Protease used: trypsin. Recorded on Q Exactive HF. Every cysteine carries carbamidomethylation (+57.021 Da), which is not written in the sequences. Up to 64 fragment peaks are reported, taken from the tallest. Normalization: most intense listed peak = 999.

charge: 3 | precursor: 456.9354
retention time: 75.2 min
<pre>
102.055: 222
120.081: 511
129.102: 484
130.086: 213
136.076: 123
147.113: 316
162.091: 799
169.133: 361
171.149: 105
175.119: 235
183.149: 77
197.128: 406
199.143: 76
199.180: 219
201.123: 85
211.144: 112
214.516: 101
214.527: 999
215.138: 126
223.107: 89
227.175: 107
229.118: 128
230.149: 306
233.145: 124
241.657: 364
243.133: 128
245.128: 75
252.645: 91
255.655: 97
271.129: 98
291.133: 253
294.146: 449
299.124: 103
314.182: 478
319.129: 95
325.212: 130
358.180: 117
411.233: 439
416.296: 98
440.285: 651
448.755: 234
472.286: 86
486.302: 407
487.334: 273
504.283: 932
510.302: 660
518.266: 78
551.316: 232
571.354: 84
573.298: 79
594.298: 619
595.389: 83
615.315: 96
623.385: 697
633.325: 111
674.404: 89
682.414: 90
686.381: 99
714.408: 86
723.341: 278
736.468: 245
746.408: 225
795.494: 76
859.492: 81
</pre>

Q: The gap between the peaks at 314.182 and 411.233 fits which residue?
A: Here the gap is 97.051, a match for proline (P) with its residue mass of 97.053.

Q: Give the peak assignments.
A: 147.113 y1 +K | 294.146 y2 +M(+15.99) | 504.283 y4 +PI | 252.645 y4²⁺ | 633.325 y5 +E | 746.408 y6 +L | 859.492 y7 +I | 314.182 b3 +KAN | 411.233 b4 +P | 510.302 b5 +V | 255.655 b5²⁺ | 623.385 b6 +I | 736.468 b7 +L | 129.102 y1-H2O | 130.086 y1-NH3 | 230.149 y2-CH4SO | 440.285 y4-CH4SO | 615.315 y5-H2O | 682.414 y6-CH4SO | 795.494 y7-CH4SO | 595.389 a6 | 358.180 int(PIM(+15.99)) | 102.055 imm. E

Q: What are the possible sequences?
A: KANPVILEPIM(+15.99)K
Estimated probability: 0.99

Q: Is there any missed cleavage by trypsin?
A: Yes; the enzyme missed 1, after K1.